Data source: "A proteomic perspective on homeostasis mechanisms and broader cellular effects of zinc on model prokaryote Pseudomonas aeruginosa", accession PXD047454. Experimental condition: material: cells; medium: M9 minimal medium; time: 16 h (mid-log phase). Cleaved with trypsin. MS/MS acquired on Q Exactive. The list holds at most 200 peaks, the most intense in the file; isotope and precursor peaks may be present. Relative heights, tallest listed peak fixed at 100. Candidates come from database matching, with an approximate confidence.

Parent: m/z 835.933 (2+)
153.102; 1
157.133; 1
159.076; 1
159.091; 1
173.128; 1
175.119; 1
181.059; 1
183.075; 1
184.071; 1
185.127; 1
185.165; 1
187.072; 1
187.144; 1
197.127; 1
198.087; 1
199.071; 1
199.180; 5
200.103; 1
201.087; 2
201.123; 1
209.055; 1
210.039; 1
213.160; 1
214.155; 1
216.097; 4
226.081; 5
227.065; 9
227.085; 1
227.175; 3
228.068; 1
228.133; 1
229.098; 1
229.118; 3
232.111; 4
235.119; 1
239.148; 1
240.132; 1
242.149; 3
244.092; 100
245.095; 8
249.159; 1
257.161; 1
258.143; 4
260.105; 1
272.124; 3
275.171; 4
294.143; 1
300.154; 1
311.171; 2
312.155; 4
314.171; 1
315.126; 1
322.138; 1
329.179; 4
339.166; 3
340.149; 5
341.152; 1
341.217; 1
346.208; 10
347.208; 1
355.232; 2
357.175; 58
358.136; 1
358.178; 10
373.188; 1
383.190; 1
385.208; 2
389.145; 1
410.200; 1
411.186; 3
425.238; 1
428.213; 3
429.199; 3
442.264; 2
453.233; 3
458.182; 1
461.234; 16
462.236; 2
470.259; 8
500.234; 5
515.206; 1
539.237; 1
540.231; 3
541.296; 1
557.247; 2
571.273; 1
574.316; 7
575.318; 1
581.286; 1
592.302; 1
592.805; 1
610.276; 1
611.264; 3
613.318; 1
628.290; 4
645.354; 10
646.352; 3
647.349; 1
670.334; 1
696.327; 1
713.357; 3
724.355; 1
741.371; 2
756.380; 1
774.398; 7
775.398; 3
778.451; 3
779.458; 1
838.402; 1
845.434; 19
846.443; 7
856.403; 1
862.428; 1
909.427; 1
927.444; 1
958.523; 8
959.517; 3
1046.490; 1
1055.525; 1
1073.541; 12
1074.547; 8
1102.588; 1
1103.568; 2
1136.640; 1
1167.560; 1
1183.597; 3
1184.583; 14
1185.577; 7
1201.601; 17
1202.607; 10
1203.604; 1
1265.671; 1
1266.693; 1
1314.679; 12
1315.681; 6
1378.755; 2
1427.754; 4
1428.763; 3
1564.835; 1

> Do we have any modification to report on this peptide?
No reportable modification.

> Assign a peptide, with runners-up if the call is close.
DQLIQDIAEAIDAQK
Est. probability: 0.99

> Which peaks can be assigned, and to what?
- y2, 275.171
- y3, 346.208
- y4, 461.234
- y5, 574.316
- y6, 645.354
- y7, 774.398
- y8, 845.434
- y9, 958.523
- y10, 1073.541
- y11, 1201.601
- y12, 1314.679
- y13, 1427.754
- b2, 244.092
- b3, 357.175
- b4, 470.259
- y2-H2O, 257.161
- y2-NH3, 258.143
- y7-H2O, 756.380
- y10-H2O, 1055.525
- y11-H2O, 1183.597
- y11-NH3, 1184.583
- y11-H2O²⁺, 592.302
- b2-H2O, 226.081
- b2-NH3, 227.065
- b3-H2O, 339.166
- b3-NH3, 340.149
- b4-NH3, 453.233
- b5-NH3, 581.286
- a2, 216.097
- a3, 329.179
- a4, 442.264
- internal-IA-CO, 157.133
- internal-DA-CO, 159.076
- internal-AE-H2O, 183.075
- internal-IA, 185.127
- internal-DA, 187.072
- internal-LI-CO, 199.180
- internal-AQ, 200.103
- internal-AE, 201.087
- internal-DI-CO, 201.123
- internal-QL-CO, 214.155
- internal-LI, 227.175
- internal-DI, 229.118
- internal-QL, 242.149
- internal-AEA, 272.124
- internal-DIA, 300.154
- internal-IAE, 314.171
- internal-DAQ, 315.126
- internal-QLI, 355.232
- internal-IAEA, 385.208
- internal-QDIA, 428.213
- internal-DIAE, 429.199
- b2-H2O+i, 227.085
- b2-NH3+i, 228.068
- b2+i, 245.095
- b3-NH3+i, 341.152
- y3+i, 347.208
- b3+i, 358.178
- y4+i, 462.236
- y5+i, 575.318
- y11-H2O²⁺+i, 592.805
- y6+i, 646.352
- y7+i, 775.398
- y8+i, 846.443
- y10+i, 1074.547
- y11-NH3+i, 1185.577
- y11+i, 1202.607
- y11+2i, 1203.604
- y12+i, 1315.681
- y13+i, 1428.763
Probable second peptide in the scan: C(cam)VLDC(cam)ITSLQNGADLLWIETEKPHVGQIK, charge 4, m/z 835.18; its peaks: b2 260.105, b3 373.188, y7 778.451, y10 1136.640, y12 1378.755, y13 1564.835